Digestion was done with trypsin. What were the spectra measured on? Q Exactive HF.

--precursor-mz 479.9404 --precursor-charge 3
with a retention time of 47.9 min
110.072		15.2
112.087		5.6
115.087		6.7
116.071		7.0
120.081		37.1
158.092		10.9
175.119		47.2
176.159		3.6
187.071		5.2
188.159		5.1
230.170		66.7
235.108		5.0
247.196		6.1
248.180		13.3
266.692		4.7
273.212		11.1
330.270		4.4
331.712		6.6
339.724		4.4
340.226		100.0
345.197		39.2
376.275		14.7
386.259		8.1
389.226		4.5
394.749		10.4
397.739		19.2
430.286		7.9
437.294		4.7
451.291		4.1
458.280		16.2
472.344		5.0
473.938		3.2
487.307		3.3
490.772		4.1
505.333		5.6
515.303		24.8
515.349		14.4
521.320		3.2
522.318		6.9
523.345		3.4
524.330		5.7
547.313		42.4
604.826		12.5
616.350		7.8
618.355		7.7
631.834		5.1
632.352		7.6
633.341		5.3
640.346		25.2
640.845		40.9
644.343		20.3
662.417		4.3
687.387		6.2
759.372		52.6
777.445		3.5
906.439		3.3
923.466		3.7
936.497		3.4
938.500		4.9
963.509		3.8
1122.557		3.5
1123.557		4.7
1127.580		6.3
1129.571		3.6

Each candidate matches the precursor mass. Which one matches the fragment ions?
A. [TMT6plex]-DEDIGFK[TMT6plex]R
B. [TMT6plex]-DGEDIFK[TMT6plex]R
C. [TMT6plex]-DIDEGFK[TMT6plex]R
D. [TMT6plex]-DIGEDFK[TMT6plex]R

D.

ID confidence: 0.99
Annotated peaks: 112.087 imm. R-NH3; 120.081 imm. F; 158.092 y1-NH3; 175.119 y1; 187.071 GE internal; 230.170 tag ion; 266.692 y2++; 331.712 y3-NH3++; 340.226 y3++; 345.197 b1; 389.226 y4-NH3++; 397.739 y4++; 430.286 a2; 458.280 b2; 473.938 parent-H2O+++; 487.307 a3; 490.772 y6++; 505.333 FK[TMT6plex] internal; 515.303 b3; 515.349 y2-NH3; 547.313 y7++; 616.350 a4; 632.352 b7++; 644.343 b4; 662.417 y3-NH3; 759.372 b5; 777.445 y4-NH3; 906.439 b6; 963.509 y6-NH3